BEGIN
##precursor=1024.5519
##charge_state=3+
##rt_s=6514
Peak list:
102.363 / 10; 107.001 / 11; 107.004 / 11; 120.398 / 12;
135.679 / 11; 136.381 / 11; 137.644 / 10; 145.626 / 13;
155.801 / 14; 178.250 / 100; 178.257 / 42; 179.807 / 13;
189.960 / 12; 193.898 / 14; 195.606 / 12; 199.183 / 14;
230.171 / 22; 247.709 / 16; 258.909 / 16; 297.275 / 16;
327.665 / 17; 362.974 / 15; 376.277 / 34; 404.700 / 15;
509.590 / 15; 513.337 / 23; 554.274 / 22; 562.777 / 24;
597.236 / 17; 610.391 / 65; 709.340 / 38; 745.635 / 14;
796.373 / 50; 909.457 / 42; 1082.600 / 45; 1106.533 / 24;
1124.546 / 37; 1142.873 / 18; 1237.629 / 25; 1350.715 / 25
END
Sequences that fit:
  (+229.16)-YNSDSINTLLPSVLDQPGGNFPHK(+229.16) (prob. 0.90)
Molecular formula: C132[13C]8H217N33[15N]2O42
Precursor error: +6.8 ppm
Share of listed intensity explained: 46%
Backbone bonds with an ion: 10 of 23
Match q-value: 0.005
Taxon: Desulfitobacterium hafniense
Order taken from the database: Y1-D4, N7-T8, P11-Q16, P17-F21
Ion assignments: intact tag at 230.17 | y1 at 376.28 | y2 at 513.34 | y3 at 610.39 | b4 at 709.34 | b5 at 796.37 | b6 at 909.46 | y8 at 1082.60 | b8-H2O at 1106.53 | b8 at 1124.55 | b9 at 1237.63 | b10 at 1350.72

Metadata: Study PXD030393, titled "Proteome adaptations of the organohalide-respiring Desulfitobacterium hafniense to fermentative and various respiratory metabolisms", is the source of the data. This sample is of Desulfitobacterium hafniense DCB-2 origin. Experimental condition: strain: DCB-2; material: cells; extract: OFF-Gel peptide fraction; fraction: 05. Protease for the digest: trypsin. MS instrument: Orbitrap Fusion Lumos | fragmentation: HCD.